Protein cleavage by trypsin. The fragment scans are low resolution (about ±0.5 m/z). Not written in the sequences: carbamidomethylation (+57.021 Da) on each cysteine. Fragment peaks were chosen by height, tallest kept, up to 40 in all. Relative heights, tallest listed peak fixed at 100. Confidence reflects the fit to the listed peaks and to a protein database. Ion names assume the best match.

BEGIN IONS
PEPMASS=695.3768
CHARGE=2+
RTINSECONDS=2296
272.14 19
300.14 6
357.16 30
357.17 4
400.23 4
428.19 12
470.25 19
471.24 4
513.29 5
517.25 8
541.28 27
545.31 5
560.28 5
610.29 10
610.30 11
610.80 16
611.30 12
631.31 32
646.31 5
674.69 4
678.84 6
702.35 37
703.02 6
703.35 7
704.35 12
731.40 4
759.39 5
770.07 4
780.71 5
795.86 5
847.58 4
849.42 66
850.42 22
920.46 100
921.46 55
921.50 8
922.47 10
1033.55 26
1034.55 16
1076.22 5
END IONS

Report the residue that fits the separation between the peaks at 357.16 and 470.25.
Observed 113.09, residue mass 113.08, matched to leucine or isoleucine (L/I).

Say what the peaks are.
* 272.14 = y2
* 400.23 = y3
* 560.28 = y4
* 631.31 = y5
* 702.35 = y6
* 849.42 = y7
* 920.46 = y8
* 1033.55 = y9
* 517.25 = y9(2+)
* 610.80 = y10(2+)
* 357.16 = b3
* 470.25 = b4
* 541.28 = b5
* 759.39 = b7
* 513.29 = a5
* 731.40 = a7
* 471.24 = b4 M+1
* 850.42 = y7 M+1
* 921.46 = y8 M+1
* 1034.55 = y9 M+1

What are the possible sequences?
GIWIAFAACKPR
Confidence: very high
Other contenders: none in contention

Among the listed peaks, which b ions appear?
b3, b4, b5 and b7.

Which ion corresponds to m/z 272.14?
m/z 272.14 represents y2, namely the last 2 residues (PR), charge 1+.

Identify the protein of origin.
Polypyrimidine tract-binding protein 1/2 (PTBP-A, A0AA51UAN1), residues 484 to 495.